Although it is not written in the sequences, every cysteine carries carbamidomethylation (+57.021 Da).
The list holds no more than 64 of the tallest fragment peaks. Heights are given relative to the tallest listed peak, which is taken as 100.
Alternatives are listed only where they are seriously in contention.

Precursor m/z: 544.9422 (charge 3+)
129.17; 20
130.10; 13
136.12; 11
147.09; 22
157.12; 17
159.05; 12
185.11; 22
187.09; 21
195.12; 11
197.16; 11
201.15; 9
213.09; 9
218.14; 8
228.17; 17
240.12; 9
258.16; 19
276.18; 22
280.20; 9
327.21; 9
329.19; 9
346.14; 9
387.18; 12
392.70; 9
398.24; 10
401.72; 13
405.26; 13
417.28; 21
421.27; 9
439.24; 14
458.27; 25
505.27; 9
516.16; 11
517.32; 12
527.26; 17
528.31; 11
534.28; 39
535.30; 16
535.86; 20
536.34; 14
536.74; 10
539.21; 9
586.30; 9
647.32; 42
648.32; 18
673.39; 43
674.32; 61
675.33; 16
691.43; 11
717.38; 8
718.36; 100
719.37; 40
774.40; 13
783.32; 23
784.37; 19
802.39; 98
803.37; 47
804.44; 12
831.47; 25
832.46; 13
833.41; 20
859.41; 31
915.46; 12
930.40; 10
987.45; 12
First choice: ARTESEQIAIEEEK (0.99)
Elemental formula: C67H113N19O28; Monoisotopic mass: 1631.8002 Da; Intensity explained: 58%; Bond coverage: 10 of 13; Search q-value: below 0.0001; From protein: Small ribosomal subunit protein uS3 (rps3, A9A5I9); Location: 223-236; Species: Nitrosopumilus maritimus
Peak annotations:
y1-H2O	129.17
y1	147.09
b2	228.17
y2-H2O	258.16
y2	276.18
b3	329.19
y3-H2O	387.18
b7++	401.72
y3	405.26
b4 or b8++	458.27
a5 or y4-NH3	517.32
b5-H2O	527.26
y4	534.28
y4 M+1	535.30
precursor-H2O+++	539.21
y5	647.32
y5 M+1	648.32
b6	674.32
b6 M+1	675.33
y6	718.36
y6 M+1	719.37
b7	802.39
b7 M+1	803.37
y7	831.47
y7 M+1	832.46
b8	915.46

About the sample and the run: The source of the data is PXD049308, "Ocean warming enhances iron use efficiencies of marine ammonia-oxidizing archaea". Derived from Nitrosopumilus maritimus SCM1. The sample: strain: SCM1; material: whole cells; medium: trace metal clean medium with 1 mM ammonia. Protease: trypsin. Data were collected on Orbitrap Fusion. MS2 resolution: low (0.5 m/z tolerance).